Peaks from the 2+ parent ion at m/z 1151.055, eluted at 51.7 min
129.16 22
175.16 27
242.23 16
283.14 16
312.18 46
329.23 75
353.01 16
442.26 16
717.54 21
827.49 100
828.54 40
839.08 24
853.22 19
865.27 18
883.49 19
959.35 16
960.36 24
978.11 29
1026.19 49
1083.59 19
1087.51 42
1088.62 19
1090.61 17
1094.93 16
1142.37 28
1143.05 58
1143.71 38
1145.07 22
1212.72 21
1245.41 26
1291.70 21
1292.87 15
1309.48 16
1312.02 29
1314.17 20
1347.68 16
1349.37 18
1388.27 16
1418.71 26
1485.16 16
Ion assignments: 175.16 [y1 +R] | 329.23 [y3 +PG] | 442.26 [y4 +I] | 717.54 [y6 +FQ] | 1347.68 [y11] | 1418.71 [y12 +A] | 242.23 [b2 +LQ] | 883.49 [b7] | 1083.59 [b9 +AE] | 1212.72 [b10 +E] | 312.18 [y3-17] | 1142.37 [prec-18(2+)]
Putative peptide: LQANWNRAEEENEFQIPGR [near certain]
Modified residues: none
Theoretical neutral mass: 2300.0934 Da
Intensity explained: 30%
Backbone bonds with an ion: 9 of 18
Organism: Homo sapiens
Measured neutral mass: 2300.095 Da

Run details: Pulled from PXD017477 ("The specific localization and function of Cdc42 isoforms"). Sample origin: Homo sapiens. Sample details: strain: HEK; material: cell lysate; extract: GFP-Trap immunoprecipitation, on-bead trypsin/LysC digest; time: 2 days after transfection. The protease here was trypsin. Tandem mass spectra were obtained on Orbitrap Fusion by means of HCD fragmentation. Expect fragment mass errors of up to 0.5 m/z.